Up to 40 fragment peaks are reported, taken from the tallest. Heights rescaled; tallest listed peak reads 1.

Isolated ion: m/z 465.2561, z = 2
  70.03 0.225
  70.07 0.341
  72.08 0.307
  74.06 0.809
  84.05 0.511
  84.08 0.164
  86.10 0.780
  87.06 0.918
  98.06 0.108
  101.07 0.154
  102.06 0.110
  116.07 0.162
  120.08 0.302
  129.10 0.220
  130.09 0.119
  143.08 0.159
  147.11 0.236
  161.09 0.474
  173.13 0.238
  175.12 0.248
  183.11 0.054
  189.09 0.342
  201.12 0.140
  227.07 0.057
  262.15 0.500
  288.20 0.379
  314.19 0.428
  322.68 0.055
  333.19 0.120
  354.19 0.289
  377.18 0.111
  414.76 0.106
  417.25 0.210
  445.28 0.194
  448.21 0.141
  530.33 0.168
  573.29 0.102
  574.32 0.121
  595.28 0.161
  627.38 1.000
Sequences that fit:
1) TSNPLELR (prob. 99%)
Modified residues: none
Chemical formula: C39H68N12O14
Calculated monoisotopic mass: 928.4978 Da
Intensity explained: 60%
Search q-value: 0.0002
Neutral mass: 928.498 Da
Order not fixed by the main ion series: T1-S2
Peak identities:
175.12,y1
288.20,y2
417.25,y3
530.33,y4
627.38,y5
314.19,y5²⁺
189.09,b2
74.06,a1
161.09,a2
70.07,imm P
84.05,imm E-H2O
86.10,imm L/I
87.06,imm N
102.06,imm E

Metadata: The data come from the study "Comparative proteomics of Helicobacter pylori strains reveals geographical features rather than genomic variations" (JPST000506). The sample: organism: Helicobacter pylori. Digested with trypsin.